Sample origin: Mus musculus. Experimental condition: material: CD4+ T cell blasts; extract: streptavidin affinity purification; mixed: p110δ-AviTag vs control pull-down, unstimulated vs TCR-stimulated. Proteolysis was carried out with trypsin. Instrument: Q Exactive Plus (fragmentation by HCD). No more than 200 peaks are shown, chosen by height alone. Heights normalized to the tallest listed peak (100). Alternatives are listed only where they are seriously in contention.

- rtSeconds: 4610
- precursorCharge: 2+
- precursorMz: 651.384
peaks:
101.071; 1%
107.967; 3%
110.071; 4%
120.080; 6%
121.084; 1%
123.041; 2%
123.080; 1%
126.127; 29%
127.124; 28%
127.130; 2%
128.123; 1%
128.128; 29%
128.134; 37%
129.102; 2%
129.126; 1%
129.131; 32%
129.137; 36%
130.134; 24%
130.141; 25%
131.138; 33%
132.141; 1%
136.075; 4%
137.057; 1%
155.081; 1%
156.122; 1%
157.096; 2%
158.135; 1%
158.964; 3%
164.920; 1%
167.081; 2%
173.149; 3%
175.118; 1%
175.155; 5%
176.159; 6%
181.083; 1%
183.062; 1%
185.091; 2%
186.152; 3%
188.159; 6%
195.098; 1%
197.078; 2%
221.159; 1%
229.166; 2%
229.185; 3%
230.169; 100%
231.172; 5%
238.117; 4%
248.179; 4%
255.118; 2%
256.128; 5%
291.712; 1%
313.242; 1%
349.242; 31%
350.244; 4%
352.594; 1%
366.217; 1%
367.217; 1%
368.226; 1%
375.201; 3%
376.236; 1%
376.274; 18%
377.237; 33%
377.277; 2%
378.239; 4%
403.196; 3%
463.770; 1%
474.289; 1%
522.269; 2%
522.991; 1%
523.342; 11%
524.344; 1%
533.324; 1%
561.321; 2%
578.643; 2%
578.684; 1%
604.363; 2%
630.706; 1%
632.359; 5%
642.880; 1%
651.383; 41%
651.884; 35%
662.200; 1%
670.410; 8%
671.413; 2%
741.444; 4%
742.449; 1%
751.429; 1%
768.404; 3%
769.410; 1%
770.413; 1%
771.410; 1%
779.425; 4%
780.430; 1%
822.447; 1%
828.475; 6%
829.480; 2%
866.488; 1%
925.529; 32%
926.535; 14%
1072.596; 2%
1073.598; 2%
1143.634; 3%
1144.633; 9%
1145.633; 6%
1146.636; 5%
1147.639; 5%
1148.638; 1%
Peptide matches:
1) [TMT6plex]-FPSAFFK[TMT6plex] - 99%
PTMs: a TMT 6/10/11-plex tag on the N-terminus and a TMT 6/10/11-plex tag on K7
Molecular formula: C60[13C]8H98N10[15N]2O13
Intensity explained: 85%
Bond coverage: 6 of 6
Protein match: Dedicator of cytokinesis protein 11 (Dock11, A2AF47)
Position in protein: 1467-1473
Protein's organism: Mus musculus
Neutral mass: 1300.753 Da
Stretches of unproven order: none
Fragment assignments: 120.080 = Imm-F | 121.084 = Imm-F+i | 126.127 = tag reporter | 127.124 = tag reporter | 127.130 = tag reporter | 128.123 = tag reporter | 128.128 = tag reporter | 128.134 = tag reporter | 129.126 = tag reporter | 129.131 = tag reporter | 129.137 = tag reporter | 130.134 = tag reporter | 130.141 = tag reporter | 131.138 = tag reporter | 132.141 = tag reporter+i | 157.096 = int. PS-28 | 167.081 = int. PS-18 | 185.091 = int. PS | 230.169 = whole tag | 231.172 = whole tag+i | 238.117 = int. PSA-18 | 256.128 = int. PSA | 349.242 = a1 | 350.244 = a1+i | 376.274 = y1 | 377.237 = b1 | 377.277 = y1+i | 378.239 = b1+i | 403.196 = int. PSAF | 474.289 = b2 | 523.342 = y2 | 524.344 = y2+i | 533.324 = a3 | 561.321 = b3 | 604.363 = a4 | 632.359 = b4 | 651.383 = precursor^2 | 651.884 = precursor^2+i | 670.410 = y3 | 671.413 = y3+i | 741.444 = y4 | 742.449 = y4+i | 751.429 = a5 | 779.425 = b5 | 780.430 = b5+i | 828.475 = y5 | 829.480 = y5+i | 925.529 = y6 | 926.535 = y6+i